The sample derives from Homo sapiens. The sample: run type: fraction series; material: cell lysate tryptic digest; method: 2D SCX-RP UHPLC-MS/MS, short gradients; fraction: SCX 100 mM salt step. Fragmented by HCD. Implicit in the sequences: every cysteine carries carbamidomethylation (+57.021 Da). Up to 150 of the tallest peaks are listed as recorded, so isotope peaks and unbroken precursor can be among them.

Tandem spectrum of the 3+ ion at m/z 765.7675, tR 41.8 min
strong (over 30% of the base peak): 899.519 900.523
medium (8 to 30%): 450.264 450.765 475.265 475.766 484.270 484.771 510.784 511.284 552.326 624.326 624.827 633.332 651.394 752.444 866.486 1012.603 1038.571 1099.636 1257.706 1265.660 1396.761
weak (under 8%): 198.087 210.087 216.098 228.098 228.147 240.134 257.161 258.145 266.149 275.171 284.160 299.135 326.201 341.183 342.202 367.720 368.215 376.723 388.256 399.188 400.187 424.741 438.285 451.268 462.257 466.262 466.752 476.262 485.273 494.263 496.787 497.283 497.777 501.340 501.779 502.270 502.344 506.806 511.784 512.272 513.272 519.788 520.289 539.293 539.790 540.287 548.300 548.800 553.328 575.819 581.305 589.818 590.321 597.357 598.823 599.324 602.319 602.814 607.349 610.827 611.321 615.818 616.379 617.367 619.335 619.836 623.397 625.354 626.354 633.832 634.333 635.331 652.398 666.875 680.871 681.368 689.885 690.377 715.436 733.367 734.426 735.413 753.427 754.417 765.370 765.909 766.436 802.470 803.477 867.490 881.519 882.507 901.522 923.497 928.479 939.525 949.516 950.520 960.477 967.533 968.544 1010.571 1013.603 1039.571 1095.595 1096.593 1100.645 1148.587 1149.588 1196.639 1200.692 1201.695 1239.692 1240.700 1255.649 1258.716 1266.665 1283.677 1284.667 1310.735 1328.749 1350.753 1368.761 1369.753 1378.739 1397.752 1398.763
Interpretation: RAPLNVTNTAGTSLPSVDLLQK [confident]
Share of listed intensity explained: 80%
Protein match: mRNA-decapping enzyme 1A (DCP1A, Q9NPI6)
Measured neutral mass: 2294.281 Da
Peak annotations:
* 198.087 = internal TN-H2O
* 216.098 = internal TN
* 228.147 = b2
* 257.161 = y2-H2O
* 258.145 = y2-NH3
* 266.149 = internal PSV-H2O
* 275.171 = y2
* 284.160 = internal PSV
* 326.201 = b6^2
* 342.202 = internal DLL
* 367.720 = b7-H2O^2
* 368.215 = b7-NH3^2
* 376.723 = b7^2
* 388.256 = y3
* 399.188 = internal PSVD
* 400.187 = internal PSVD M+1
* 424.741 = b8-H2O^2
* 438.285 = b4
* 450.264 = y8^2
* 450.765 = y8^2 M+1
* 451.268 = y8^2 M+2
* 475.265 = b9-H2O^2
* 475.766 = b9-H2O^2 M+1
* 484.270 = b9^2
* 484.771 = b9^2 M+1
* 485.273 = b9^2 M+2
* 501.340 = y4
* 502.344 = y4 M+1
* 506.806 = y9^2
* 510.784 = b10-H2O^2
* 511.284 = b10-H2O^2 M+1
* 511.784 = b10-H2O^2 M+2
* 512.272 = internal PSVDL
* 513.272 = internal PSVDL M+1
* 519.788 = b10^2
* 520.289 = b10^2 M+1
* 539.293 = b11-H2O^2
* 539.790 = b11-NH3^2
* 540.287 = b11-NH3^2 M+1
* 548.300 = b11^2
* 548.800 = b11^2 M+1
* 552.326 = b5
* 553.328 = b5 M+1
* 589.818 = b12-H2O^2
* 590.321 = b12-H2O^2 M+1
* 598.823 = b12^2
* 599.324 = b12^2 M+1
* 623.397 = a6
* 625.354 = internal PSVDLL
* 626.354 = internal PSVDLL M+1
* 633.332 = b13-H2O^2
* 633.832 = b13-H2O^2 M+1
* 634.333 = b13-H2O^2 M+2
* 651.394 = b6
* 652.398 = b6 M+1
* 715.436 = y6
* 734.426 = b7-H2O
* 735.413 = b7-NH3
* 752.444 = b7
* 802.470 = y7
* 803.477 = y7 M+1
* 866.486 = b8
* 867.490 = b8 M+1
* 899.519 = y8
* 900.523 = y8 M+1
* 901.522 = y8 M+2
* 949.516 = b9-H2O
* 950.520 = b9-H2O M+1
* 967.533 = b9
* 968.544 = b9 M+1
* 1010.571 = a10
* 1012.603 = y9
* 1013.603 = y9 M+1
* 1038.571 = b10
* 1039.571 = b10 M+1
* 1095.595 = b11
* 1096.593 = b11 M+1
* 1099.636 = y10
* 1100.645 = y10 M+1
* 1196.639 = b12
* 1200.692 = y11
* 1201.695 = y11 M+1
* 1239.692 = y12-H2O
* 1240.700 = y12-H2O M+1
* 1257.706 = y12
* 1258.716 = y12 M+1
* 1265.660 = b13-H2O
* 1266.665 = b13-H2O M+1
* 1283.677 = b13
* 1310.735 = y13-H2O
* 1328.749 = y13
* 1368.761 = a14
* 1369.753 = a14 M+1
* 1378.739 = b14-H2O
* 1396.761 = b14